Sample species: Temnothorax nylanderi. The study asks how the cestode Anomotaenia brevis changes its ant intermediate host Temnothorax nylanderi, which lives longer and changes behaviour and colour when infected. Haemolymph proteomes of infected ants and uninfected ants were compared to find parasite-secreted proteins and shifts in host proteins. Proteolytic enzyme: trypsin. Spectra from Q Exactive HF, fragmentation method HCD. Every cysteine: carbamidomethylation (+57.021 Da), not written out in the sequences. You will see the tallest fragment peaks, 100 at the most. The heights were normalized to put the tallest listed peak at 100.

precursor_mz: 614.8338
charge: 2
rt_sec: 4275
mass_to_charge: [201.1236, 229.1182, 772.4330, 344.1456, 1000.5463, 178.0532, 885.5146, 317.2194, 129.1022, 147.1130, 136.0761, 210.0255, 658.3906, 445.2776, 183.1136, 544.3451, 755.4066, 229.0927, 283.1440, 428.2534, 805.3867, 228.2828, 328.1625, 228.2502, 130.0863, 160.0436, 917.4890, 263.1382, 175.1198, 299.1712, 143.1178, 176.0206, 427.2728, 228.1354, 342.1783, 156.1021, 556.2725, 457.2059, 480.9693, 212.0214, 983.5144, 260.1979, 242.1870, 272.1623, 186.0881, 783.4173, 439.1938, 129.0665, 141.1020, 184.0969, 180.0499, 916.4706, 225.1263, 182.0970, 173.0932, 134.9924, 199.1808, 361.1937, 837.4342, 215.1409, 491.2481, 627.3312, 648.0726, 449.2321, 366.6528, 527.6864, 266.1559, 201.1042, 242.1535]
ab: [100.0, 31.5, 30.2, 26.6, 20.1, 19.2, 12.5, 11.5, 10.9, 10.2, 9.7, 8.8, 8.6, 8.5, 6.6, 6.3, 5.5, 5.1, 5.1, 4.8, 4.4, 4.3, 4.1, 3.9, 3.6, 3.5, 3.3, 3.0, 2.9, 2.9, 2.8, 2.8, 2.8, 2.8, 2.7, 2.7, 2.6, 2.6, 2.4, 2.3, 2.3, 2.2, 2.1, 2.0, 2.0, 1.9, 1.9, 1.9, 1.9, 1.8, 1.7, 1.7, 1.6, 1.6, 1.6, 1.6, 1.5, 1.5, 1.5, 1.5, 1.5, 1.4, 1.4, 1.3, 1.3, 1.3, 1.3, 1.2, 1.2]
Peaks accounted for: 129.1022 is y1-H2O; 130.0863 is y1-NH3; 147.1130 is y1; 186.0881 is internal QG; 201.1236 is a2; 228.1354 is internal IN; 229.0927 is internal NN; 229.1182 is b2; 242.1870 is y2-H2O; 260.1979 is y2; 299.1712 is internal QGL; 317.2194 is y3; 328.1625 is internal NNV; 342.1783 is internal INN; 344.1456 is b3; 428.2534 is y4-NH3; 445.2776 is y4; 457.2059 is internal DINN; 544.3451 is y5; 658.3906 is y6; 755.4066 is y7-NH3; 772.4330 is y7; 885.5146 is y8; 983.5144 is y9-NH3; 1000.5463 is y9
Match: DLDINNVQGLK
Estimated probability: 99%
Mods: none | Elemental formula: C52H89N15O19 | Precursor mass error: +5.8 ppm | Matched intensity: 71% | Precursor neutral mass: 1227.653 Da